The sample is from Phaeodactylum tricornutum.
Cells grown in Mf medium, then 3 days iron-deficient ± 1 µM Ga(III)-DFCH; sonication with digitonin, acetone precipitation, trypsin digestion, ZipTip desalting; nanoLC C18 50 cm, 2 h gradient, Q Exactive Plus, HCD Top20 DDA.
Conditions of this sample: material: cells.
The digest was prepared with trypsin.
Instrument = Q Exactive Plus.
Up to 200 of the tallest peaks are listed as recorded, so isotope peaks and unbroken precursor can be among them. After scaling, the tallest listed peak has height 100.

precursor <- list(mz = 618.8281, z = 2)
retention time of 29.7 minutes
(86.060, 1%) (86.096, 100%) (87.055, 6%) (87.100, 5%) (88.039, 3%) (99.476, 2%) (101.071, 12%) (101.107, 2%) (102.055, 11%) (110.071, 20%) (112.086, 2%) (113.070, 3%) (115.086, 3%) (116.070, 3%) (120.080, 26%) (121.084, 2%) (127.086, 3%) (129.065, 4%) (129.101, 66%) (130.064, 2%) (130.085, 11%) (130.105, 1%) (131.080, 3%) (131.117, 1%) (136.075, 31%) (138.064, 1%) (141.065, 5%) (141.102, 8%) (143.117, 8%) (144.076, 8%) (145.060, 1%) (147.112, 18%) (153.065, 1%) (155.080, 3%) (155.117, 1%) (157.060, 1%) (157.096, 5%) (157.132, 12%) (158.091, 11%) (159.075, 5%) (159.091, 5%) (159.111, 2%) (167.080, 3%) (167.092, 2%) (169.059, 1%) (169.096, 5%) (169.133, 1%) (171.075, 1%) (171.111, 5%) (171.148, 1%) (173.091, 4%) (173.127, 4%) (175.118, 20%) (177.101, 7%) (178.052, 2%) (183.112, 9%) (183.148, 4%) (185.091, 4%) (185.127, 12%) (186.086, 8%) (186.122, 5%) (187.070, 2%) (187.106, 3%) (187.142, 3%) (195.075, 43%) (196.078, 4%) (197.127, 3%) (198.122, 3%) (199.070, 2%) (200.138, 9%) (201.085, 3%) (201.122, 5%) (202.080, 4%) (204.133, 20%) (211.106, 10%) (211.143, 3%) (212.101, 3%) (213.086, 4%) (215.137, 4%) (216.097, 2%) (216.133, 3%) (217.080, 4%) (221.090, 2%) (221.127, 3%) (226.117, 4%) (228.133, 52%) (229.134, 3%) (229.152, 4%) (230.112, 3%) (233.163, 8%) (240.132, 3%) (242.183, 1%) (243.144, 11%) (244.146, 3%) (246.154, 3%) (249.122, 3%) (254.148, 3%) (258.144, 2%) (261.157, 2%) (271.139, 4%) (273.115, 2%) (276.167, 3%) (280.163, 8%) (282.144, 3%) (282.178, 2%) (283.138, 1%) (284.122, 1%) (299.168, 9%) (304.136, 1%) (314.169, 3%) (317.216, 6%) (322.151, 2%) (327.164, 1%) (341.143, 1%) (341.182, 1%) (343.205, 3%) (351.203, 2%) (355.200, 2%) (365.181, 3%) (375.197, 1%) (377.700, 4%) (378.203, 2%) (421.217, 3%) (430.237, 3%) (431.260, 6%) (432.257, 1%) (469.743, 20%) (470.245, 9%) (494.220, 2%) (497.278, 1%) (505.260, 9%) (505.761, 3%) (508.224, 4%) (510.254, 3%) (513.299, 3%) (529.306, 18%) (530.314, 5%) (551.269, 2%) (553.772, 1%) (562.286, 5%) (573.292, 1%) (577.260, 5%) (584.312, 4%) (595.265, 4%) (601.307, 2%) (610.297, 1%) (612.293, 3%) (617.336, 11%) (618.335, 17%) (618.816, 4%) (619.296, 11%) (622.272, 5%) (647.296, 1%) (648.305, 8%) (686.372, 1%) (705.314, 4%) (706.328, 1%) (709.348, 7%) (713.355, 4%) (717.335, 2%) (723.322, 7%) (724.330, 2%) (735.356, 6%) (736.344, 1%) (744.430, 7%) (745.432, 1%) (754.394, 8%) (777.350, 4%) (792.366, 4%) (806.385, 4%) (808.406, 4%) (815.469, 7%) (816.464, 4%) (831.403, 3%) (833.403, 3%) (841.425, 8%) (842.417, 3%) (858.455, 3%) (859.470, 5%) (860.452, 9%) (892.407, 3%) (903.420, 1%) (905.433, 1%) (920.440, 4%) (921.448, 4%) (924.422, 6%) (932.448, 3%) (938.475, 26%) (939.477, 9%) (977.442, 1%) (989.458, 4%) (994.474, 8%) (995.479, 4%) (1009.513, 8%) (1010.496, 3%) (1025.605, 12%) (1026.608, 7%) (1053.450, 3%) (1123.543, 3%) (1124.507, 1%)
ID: LNAPSHWNLGK
Match probability: 99%
Calculated monoisotopic mass: 1235.6411 Da
Explained intensity: 41%
Backbone bonds with an ion: 9 of 10
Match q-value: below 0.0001
Measured neutral mass: 1235.642 Da
Residues the ladder does not order: H6-W7
Peak annotations: 86.096 imm(L/I), 87.055 imm(N), 87.100 imm(L/I) 13C, 101.107 imm(K), 110.071 imm(H), 129.101 y1-18, 130.085 y1-17, 130.105 y1-18 13C, 147.112 y1, 159.091 imm(W), 186.122 y2-18, 187.106 y2-17, 200.138 a2, 204.133 y2, 211.106 b2-17, 228.133 b2, 229.134 b2 13C, 282.144 b3-17, 283.138 internal NAP, 299.168 b3, 304.136 internal PSH-18, 317.216 y3, 322.151 internal PSH, 377.700 y6^2, 378.203 y6^2 13C, 421.217 y7^2, 431.260 y4, 469.743 y8^2, 470.245 y8^2 13C, 505.260 y9^2, 505.761 y9^2 13C, 508.224 internal PSHW, 551.269 internal HWNL, 553.772 y10-17^2, 562.286 y10^2, 622.272 internal PSHWN, 735.356 internal PSHWNL, 754.394 y6, 806.385 b7, 841.425 y7, 920.440 b8, 921.448 b8 13C, 938.475 y8, 939.477 y8 13C, 1009.513 y9